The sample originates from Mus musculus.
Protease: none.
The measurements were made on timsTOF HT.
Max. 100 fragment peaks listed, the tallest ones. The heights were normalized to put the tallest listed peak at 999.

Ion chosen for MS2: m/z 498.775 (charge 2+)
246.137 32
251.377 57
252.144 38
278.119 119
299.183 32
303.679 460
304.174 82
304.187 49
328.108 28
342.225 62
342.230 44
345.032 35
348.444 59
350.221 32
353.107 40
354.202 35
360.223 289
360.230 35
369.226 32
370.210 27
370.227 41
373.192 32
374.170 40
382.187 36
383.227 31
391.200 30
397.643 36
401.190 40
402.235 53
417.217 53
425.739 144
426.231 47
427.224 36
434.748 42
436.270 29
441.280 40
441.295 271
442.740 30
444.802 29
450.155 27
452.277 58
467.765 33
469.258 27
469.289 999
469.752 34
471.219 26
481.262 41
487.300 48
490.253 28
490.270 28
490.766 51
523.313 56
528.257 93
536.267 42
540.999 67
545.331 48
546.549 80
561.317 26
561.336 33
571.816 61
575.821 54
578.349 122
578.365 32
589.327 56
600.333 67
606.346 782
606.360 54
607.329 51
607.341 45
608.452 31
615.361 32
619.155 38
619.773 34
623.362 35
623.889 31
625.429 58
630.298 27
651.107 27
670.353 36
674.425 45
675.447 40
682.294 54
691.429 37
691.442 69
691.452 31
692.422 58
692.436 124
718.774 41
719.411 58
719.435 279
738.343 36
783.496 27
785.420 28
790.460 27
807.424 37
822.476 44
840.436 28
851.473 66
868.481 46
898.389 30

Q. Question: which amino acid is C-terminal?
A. It is glutamine (Q).

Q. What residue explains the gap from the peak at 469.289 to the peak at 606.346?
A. Spacing 137.057 -> histidine (H), residue mass 137.059.

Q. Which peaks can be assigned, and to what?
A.
- 278.119: y(2)
- 299.183: b(3)
- 303.679: b(6)²⁺
- 342.225: a(4)
- 350.221: int. VHL
- 360.223: b(7)²⁺
- 370.227: b(4)
- 373.192: y(3)-H2O
- 374.170: y(3)-NH3
- 391.200: y(3)
- 425.739: b(8)²⁺
- 441.295: a(5)
- 469.289: b(5)
- 481.262: int. VHLM
- 490.253: p-NH3²⁺
- 528.257: y(4)
- 578.349: a(6)
- 589.327: b(6)-NH3
- 606.346: b(6)
- 719.435: b(7)
- 840.436: y(8)

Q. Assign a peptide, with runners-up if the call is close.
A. RAAAVHLMQ - 0.99